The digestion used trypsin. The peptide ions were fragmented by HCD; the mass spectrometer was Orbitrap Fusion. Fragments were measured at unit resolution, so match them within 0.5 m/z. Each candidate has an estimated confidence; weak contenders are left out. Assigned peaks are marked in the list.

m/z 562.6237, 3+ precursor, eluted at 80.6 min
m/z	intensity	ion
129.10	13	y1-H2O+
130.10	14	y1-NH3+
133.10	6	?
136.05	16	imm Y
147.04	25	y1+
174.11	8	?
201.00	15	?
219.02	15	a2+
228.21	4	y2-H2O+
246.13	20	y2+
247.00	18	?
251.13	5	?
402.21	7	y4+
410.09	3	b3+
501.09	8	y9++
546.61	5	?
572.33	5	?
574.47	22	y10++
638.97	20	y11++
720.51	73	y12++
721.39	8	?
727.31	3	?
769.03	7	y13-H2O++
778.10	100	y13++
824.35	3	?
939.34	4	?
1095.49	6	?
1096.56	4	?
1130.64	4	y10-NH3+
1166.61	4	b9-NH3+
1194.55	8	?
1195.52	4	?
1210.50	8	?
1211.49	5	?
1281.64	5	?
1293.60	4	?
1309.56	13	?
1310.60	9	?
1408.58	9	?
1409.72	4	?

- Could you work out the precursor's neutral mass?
  The neutral mass is 1684.849 Da, from (m/z − 1.00728) × 3.

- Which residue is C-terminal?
  Lysine [K].

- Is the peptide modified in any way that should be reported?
  No modifications to list.

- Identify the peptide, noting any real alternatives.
  MDYEFLRDITGVVK
Conf.: firm, 99%

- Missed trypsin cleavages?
  1 found, after R7.

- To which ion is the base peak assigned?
  That peak, m/z 778.10, is y13++: the last 13 residues (DYEFLRDITGVVK), charge 2+.